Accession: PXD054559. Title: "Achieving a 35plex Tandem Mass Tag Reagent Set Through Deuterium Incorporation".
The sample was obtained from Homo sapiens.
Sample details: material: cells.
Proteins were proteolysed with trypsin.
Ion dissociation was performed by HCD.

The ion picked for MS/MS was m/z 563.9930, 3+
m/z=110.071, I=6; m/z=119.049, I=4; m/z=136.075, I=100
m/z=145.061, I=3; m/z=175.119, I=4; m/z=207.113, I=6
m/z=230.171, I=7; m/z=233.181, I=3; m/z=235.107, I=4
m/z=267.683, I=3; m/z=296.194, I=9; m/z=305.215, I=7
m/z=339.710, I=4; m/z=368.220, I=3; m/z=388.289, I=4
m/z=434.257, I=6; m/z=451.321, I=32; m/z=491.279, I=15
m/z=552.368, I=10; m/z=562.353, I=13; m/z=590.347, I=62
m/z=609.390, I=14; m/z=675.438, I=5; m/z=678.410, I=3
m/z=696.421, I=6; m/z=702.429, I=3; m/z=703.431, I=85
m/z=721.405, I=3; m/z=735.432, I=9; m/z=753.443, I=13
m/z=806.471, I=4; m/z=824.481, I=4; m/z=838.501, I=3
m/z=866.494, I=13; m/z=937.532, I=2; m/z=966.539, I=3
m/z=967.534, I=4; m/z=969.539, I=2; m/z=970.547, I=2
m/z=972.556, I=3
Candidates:
1. [TMTpro]-EGVLYAGSGTK[TMTpro]: 0.99
Modifications: a TMTpro tag on the N-terminus and a TMTpro tag on K11; Formula: C63[13C]14H126N14[15N]4O23; Calculated monoisotopic mass: 1688.9594 Da; Cleavages seen: 10 of 10; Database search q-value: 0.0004; Protein match: DNA-binding protein SMUBP-2 (IGHMBP2, P38935); Protein's organism: Homo sapiens; Measured neutral mass: 1688.957 Da; Residues whose order the peaks leave open: none
Fragment assignments:
  451.321 y1 +K[TMTpro]
  552.368 y2 +T
  609.390 y3 +G
  696.421 y4 +S
  753.443 y5 +G
  824.481 y6 +A
  434.257 b1 +[TMTpro]-E
  491.279 b2 +G
  590.347 b3 +V
  703.431 b4 +L
  866.494 b5 +Y
  937.532 b6 +A
  267.683 y2-H2O++
  296.194 y3-H2O++
  678.410 y4-H2O
  339.710 y4-H2O++
  735.432 y5-H2O
  368.220 y5-H2O++
  806.471 y6-H2O
  969.539 y7-H2O
  562.353 a3
  675.438 a4
  838.501 a5
  145.061 int(GS)
  207.113 int(YA-CO)
  235.107 int(YA)
  136.075 imm(Y)
  305.215 tag ion
  970.547 y7-H2O isotope